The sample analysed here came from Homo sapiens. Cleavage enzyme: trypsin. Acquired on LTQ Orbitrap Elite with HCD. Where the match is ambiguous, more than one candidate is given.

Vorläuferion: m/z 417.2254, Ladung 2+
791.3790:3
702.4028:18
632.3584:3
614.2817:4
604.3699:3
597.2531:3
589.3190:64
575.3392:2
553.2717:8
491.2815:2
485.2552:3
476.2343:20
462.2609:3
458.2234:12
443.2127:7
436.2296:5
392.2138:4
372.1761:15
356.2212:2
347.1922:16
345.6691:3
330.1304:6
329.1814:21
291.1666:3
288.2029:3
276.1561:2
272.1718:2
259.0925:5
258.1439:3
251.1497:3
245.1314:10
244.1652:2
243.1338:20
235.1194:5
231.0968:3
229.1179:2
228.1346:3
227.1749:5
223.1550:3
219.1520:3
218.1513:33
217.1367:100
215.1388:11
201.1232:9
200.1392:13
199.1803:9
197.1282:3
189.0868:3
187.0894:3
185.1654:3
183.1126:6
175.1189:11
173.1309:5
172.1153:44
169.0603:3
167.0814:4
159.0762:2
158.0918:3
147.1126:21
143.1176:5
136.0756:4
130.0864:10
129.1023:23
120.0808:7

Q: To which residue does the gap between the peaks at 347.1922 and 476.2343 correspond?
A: The residue matching the gap of 129.0421 is glutamate (E), residue mass 129.0426.

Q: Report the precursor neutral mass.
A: 832.436 Da; that is (m/z − 1.00728) times 2.

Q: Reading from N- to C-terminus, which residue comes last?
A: K, lysine.

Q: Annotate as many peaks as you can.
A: 147.1126 = y(1) +K, 218.1513 = y(2) +A, 347.1922 = y(3) +E, 476.2343 = y(4) +E, 589.3190 = y(5) +I, 702.4028 = y(6) +I, 245.1314 = b(2) +MI, 129.1023 = y(1)-18, 130.0864 = y(1)-17, 200.1392 = y(2)-18, 201.1232 = y(2)-17, 329.1814 = y(3)-18, 458.2234 = y(4)-18, 217.1367 = a(2), 199.1803 = int II-28, 215.1388 = int IE-28, 227.1749 = int II, 231.0968 = int EE-28, 243.1338 = int IE, 259.0925 = int EE, 330.1304 = int EEA, 372.1761 = int IEE, 443.2127 = int IEEA, 219.1520 = y(2) iso1

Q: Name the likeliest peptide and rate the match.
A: {"MIIEEAK": "99%"}

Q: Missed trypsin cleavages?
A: No missed cleavages.

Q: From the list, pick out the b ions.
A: b2.

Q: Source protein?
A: T-complex protein 1 subunit epsilon (CCT5, P48643), residues 393 to 399; number of other genes with the same peptide: 1.

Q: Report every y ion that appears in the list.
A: y1, y2, y3, y4, y5 and y6.